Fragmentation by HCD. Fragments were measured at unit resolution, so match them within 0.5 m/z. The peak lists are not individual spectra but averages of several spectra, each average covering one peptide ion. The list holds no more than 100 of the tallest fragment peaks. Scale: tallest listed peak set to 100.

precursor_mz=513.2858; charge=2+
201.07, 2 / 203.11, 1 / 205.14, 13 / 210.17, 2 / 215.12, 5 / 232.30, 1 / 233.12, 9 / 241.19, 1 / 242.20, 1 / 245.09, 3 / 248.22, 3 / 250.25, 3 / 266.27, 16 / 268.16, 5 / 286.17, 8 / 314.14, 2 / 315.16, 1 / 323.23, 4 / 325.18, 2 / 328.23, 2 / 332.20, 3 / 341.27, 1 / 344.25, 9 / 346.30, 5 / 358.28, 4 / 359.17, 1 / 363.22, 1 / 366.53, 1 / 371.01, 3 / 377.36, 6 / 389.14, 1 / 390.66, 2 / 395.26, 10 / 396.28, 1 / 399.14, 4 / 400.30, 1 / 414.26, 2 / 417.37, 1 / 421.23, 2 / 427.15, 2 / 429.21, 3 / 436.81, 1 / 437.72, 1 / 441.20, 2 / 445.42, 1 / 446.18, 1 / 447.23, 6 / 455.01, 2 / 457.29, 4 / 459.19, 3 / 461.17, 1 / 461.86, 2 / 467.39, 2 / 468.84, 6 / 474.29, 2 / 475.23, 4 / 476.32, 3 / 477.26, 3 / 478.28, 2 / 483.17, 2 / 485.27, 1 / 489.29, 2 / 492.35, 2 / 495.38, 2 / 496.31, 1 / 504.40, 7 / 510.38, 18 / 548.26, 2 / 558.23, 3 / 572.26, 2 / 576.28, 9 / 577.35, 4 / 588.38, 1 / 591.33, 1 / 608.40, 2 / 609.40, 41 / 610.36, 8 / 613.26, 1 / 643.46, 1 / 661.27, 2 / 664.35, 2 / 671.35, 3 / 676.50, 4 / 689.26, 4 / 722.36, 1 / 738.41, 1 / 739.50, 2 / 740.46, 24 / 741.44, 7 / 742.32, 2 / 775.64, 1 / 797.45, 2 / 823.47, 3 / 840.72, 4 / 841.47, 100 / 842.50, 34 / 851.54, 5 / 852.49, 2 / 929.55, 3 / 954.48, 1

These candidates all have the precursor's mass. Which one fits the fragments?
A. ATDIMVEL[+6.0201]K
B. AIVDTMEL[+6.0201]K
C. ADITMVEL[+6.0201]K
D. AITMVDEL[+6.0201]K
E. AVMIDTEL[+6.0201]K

AITMVDEL[+6.0201]K, listed as D. Match counts for b and y ions: 5 for A, 8 for B, 4 for C, 11 for D and 5 for E.

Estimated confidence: 99%
Interpreted peaks: {"y7": 841.47, "y5": 609.40, "y7 13C": 842.50, "y6": 740.46, "y4": 510.38, "y2": 266.27, "y3": 395.26, "y5 13C": 610.36, "b3": 286.17, "y6 13C": 741.44, "prec-H2O 2+": 504.40, "y3-H2O": 377.36, "a8": 851.54, "b3-H2O": 268.16, "y7-H2O": 823.47, "y2-H2O": 248.22, "y3 13C": 396.28}